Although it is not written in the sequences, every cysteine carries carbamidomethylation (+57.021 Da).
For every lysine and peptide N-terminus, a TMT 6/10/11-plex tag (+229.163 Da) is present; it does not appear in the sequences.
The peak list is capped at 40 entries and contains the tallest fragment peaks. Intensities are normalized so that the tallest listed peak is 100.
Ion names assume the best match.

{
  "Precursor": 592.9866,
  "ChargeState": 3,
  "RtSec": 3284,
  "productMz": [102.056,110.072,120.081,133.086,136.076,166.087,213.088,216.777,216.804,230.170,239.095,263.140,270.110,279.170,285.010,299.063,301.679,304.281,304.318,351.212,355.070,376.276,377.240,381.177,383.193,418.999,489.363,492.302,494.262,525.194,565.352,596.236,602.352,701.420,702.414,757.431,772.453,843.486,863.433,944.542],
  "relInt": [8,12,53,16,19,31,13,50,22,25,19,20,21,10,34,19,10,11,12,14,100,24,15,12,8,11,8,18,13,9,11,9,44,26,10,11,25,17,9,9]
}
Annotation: 120.081 (imm(F)), 166.087 (y1), 230.170 (tag ion), 270.110 (int(DGP)), 279.170 (y2), 377.240 (b1), 383.193 (int(GPDI)), 602.352 (b3), 701.420 (b4), 772.453 (b5), 843.486 (b6), 944.542 (b7)
Suggested sequence: FPQVAATGDGPDIIF
Match confidence: secure, 99%
PTMs: only the fixed ones
Chemical formula: C80[13C]4H126N17[15N]O24
Theoretical neutral mass: 1775.9297 Da
Bonds covered: 8 of 14
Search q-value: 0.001
Neutral mass: 1775.938 Da
Termini: one end was not made by the enzyme
Order not shown by the fragments: P2-Q3, G8-I13

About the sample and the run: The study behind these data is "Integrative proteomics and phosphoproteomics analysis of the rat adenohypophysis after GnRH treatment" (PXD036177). The sample under study is from Rattus norvegicus. Experimental condition: material: adenohypophysis; multiplexed conditions: negative control and GnRH (gonadorelin) treated. The digest was prepared with trypsin. MS/MS on Q Exactive HF, fragmentation by HCD.